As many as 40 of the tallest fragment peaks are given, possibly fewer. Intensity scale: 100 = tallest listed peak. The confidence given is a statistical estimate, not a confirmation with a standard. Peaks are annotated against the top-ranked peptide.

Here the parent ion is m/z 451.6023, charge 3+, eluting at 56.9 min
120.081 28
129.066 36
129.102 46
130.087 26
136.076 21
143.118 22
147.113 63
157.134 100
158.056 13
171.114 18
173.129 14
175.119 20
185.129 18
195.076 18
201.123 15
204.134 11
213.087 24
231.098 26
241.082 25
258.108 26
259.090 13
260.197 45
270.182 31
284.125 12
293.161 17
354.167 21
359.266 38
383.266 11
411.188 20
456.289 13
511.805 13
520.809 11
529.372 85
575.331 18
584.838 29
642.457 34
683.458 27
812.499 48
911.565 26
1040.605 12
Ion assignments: 129.102 y1-18, 130.087 y1-17, 147.113 y1, 157.134 a2, 185.129 b2, 204.134 y2, 258.108 GAE internal, 456.289 y8^2, 511.805 y9-18^2, 520.809 y9^2, 575.331 b11^2, 584.838 y11^2, 683.458 y6, 812.499 y7, 911.565 y8, 1040.605 y9
Peptide: AIGAEVELRPLGK
How sure: 0.70
Also possible: ALGAEVELRPLGK (prob. 0.30)
These differ only by I and L, which have the same mass.
Observed mass: 1351.785 Da

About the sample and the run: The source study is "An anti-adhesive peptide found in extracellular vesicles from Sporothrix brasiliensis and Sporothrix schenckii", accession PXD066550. The sample analysed here came from Sporothrix sp. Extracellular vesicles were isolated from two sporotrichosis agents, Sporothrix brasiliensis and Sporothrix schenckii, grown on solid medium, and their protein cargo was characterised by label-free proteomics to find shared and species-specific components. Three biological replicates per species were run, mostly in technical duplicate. The proteins underwent trypsin digestion. Instrument = Orbitrap Exploris 480; fragmentation = HCD.